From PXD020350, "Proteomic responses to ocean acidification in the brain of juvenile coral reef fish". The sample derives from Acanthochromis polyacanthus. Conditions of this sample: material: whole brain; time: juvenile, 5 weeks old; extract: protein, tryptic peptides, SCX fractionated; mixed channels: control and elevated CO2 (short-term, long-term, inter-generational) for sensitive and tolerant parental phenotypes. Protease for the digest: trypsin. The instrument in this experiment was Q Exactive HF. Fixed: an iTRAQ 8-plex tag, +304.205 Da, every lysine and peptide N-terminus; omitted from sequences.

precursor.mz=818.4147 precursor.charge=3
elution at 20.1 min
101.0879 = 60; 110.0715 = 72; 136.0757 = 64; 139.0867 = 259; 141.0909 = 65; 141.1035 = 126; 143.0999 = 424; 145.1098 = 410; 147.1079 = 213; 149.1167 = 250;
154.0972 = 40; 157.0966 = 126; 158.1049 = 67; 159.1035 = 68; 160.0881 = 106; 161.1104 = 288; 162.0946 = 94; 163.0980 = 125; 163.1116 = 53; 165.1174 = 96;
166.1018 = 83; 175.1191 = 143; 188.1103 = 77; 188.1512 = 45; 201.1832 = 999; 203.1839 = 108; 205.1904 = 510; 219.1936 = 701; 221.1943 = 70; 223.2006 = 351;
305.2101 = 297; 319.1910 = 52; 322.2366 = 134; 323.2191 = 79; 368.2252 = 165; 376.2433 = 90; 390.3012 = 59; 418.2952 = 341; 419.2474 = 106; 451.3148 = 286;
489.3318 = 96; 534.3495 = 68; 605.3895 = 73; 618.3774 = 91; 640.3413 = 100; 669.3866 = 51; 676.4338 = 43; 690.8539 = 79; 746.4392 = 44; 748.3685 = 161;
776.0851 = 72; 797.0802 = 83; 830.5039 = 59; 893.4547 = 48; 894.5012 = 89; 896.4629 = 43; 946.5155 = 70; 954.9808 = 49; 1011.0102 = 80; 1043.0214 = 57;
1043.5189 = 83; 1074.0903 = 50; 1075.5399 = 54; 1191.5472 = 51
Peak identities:
m/z 136.0757: imm Y
m/z 305.2101: whole tag
m/z 390.3012: a1
m/z 418.2952: b1
m/z 451.3148: y1
m/z 489.3318: b2
m/z 534.3495: y2-CH4SO
m/z 605.3895: y3-CH4SO
m/z 618.3774: b3
m/z 669.3866: y3
m/z 690.8539: b9(2+)
m/z 746.4392: b4
m/z 748.3685: b10(2+)
m/z 797.0802: precursor-CH4SO(3+)
m/z 894.5012: y6-CH4SO
m/z 946.5155: b6
Match: LAEQAERYDDM[+15.9949]AAAM[+15.9949]K (probable)
Mods: oxidation on M11 and oxidation on M15 | Formula: C89[13C]14H169N27[15N]2O35S2 | Theoretical neutral mass: 2452.2188 Da | Intensity explained: 21% | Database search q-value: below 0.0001 | Measured neutral mass: 2452.222 Da | Residues the ladder does not order: A5-E6, R7-D9, M11-A13, A14-M15